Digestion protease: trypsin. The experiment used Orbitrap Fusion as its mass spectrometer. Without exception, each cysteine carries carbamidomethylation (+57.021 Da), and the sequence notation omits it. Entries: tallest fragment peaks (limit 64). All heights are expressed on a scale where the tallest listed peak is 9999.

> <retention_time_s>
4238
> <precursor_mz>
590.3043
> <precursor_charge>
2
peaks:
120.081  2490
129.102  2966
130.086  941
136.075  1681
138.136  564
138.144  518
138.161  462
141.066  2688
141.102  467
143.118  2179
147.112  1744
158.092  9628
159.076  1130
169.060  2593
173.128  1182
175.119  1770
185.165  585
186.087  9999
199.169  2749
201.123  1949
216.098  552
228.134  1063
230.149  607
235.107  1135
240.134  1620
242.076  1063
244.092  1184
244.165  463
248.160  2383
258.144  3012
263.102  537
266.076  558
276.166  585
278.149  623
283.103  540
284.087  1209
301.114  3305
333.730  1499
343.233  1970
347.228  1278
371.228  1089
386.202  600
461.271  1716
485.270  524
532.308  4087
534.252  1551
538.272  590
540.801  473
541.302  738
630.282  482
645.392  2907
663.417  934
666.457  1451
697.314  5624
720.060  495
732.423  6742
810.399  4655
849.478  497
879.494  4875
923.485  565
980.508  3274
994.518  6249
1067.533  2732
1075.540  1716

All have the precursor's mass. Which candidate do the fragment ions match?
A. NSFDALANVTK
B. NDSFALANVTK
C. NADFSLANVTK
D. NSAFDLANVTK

Selected: C, NADFSLANVTK.

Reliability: 99%
Fragment matches: 120.081 (immonium F) | 129.102 (y1-H2O) | 130.086 (y1-NH3) | 147.112 (y1) | 158.092 (a2) | 169.060 (b2-NH3) | 186.087 (b2) | 230.149 (y2-H2O) | 235.107 (int FS) | 248.160 (y2) | 258.144 (y5-NH3++) | 263.102 (int DF) | 283.103 (b3-H2O) | 284.087 (b3-NH3) | 301.114 (b3) | 347.228 (y3) | 386.202 (int SLAN) | 461.271 (y4) | 532.308 (y5) | 630.282 (b6-H2O) | 645.392 (y6) | 732.423 (y7) | 879.494 (y8) | 994.518 (y9)
Probable second peptide in the scan: ISGLIYEETR (2+, m/z 590.81): 175.119 (y1) | 201.123 (b2) | 276.166 (y2) | 371.228 (b4) | 534.252 (y4) | 697.314 (y5) | 810.399 (y6) | 923.485 (y7) | 980.508 (y8) | 1067.533 (y9)